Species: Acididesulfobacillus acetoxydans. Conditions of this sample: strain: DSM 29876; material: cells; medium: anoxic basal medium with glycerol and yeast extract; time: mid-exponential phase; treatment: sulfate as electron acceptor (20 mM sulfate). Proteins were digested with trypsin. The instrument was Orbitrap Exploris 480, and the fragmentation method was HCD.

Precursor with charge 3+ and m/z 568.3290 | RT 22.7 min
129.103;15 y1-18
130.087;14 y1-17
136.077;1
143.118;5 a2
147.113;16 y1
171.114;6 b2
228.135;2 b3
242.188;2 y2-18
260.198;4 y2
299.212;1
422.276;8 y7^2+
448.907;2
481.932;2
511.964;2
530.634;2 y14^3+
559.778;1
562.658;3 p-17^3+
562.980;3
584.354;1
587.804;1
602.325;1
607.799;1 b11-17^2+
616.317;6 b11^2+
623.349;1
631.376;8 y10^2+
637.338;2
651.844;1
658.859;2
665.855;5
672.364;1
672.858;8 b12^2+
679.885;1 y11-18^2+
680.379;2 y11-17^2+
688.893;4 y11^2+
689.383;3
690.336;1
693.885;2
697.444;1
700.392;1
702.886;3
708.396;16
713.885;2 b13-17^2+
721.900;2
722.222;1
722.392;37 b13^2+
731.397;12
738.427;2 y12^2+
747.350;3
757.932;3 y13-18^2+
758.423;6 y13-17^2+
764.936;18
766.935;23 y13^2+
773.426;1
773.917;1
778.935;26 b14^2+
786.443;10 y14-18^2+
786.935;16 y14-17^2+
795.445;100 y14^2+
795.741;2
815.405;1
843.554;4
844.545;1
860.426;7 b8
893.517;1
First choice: LGGVDRFDTNRLVIK, 0.99
PTMs: none
Chemical formula: C75H127N23O22
Backbone bonds with an ion: 10 of 14
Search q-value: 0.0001
Protein match: Cell wall binding repeat 2 (DEACI_2069, A0A8S0WA60)
Position in protein: 254-268
Protein's organism: Acididesulfobacillus acetoxydans
Observed mass: 1701.965 Da
Residues whose order the peaks leave open: R6-D8, T9-R11